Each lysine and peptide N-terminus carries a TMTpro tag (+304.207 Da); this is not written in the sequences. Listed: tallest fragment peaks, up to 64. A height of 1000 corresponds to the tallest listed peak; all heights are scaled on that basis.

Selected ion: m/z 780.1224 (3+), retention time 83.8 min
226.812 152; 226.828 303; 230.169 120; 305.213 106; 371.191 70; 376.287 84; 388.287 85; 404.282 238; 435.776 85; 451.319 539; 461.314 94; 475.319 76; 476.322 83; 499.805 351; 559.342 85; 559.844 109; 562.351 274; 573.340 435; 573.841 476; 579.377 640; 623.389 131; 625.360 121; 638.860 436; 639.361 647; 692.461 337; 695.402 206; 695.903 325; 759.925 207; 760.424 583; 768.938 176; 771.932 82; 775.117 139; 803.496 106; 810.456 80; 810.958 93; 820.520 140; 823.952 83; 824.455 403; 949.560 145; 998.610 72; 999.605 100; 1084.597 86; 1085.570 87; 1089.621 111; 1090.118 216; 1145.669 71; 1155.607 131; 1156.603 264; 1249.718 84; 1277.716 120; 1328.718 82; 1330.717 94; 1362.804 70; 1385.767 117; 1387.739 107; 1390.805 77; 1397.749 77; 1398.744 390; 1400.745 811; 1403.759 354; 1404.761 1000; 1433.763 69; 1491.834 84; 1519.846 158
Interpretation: RPQALQFMLEQIQK, 0.99
Molecular formula: C93[13C]14H178N24[15N]4O27S; Theoretical neutral mass: 2337.3488 Da; Share of listed intensity explained: 43%; Bonds covered: 10 of 13; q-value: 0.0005; Source protein: ATP-dependent DNA helicase RecG (recG, Q6MKR1); Location: 470-483; Organism: Bdellovibrio bacteriovorus; Measured neutral mass: 2337.345 Da; Residues the ladder does not order: P2-L5
Labelled peaks:
305.213 cleaved tag
371.191 int LEQ
435.776 b5²⁺
451.319 y1
461.314 b1
499.805 b6²⁺
562.351 y2-NH3
573.340 b7²⁺
573.841 b7²⁺+i
579.377 y2
638.860 b8²⁺
639.361 b8²⁺+i
692.461 y3
695.402 b9²⁺
695.903 b9²⁺+i
759.925 b10²⁺
803.496 y4-NH3
820.520 y4
823.952 b11²⁺
949.560 y5
998.610 b6
1145.669 b7

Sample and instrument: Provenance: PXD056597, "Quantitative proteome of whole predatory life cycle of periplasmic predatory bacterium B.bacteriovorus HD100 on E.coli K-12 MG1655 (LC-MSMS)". Origin (species): Bdellovibrio bacteriovorus HD100. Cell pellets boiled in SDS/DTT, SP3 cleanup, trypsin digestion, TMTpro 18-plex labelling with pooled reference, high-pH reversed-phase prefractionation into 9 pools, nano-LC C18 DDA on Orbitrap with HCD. The sample: strain: HD100 and K-12 MG1655; material: cell pellet; genotype: wild type; medium: Ca/HEPES buffer. Cleaved with trypsin. The data come from Orbitrap Fusion Lumos.